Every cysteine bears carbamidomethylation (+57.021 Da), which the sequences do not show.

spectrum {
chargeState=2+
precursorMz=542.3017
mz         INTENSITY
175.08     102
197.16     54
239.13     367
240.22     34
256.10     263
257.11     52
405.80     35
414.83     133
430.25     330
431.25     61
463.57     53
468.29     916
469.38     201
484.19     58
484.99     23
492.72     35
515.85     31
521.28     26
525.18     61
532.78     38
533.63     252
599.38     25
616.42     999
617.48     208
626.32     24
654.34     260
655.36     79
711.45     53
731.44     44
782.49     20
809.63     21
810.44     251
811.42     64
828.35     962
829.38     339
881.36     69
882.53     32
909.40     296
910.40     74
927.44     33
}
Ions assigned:
175.08,y1
430.25,y4
616.42,y6
731.44,y7
828.35,y8
414.83,y8++
492.72,y9++
256.10,b2
468.29,b4
525.18,b5
654.34,b6
711.45,b7
810.44,b8
909.40,b9
599.38,y6-NH3
239.13,b2-NH3
626.32,a6
431.25,y4 isotope
469.38,b4 isotope
617.48,y6 isotope
655.36,b6 isotope
829.38,y8 isotope
910.40,b9 isotope
Possible sequences:
1. VRPDGEGVVR | confident, 99%
Formula: C45H78N16O15; Theoretical neutral mass: 1082.5833 Da; Mass error: +5.2 ppm; Bonds covered: 9 of 9; Measured neutral mass: 1082.589 Da

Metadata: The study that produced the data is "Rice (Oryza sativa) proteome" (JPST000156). Sample organism: Oryza sativa. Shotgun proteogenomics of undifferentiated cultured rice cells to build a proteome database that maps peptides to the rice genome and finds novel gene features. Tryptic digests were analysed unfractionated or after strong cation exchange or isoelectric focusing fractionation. Sample conditions: material: undifferentiated cultured cells; extract: tryptic digest; fraction: IEF fraction 4. The peptides come from proteins digested with trypsin. The instrument was LTQ Orbitrap. Fragments were measured at unit resolution, so match them within 0.5 m/z.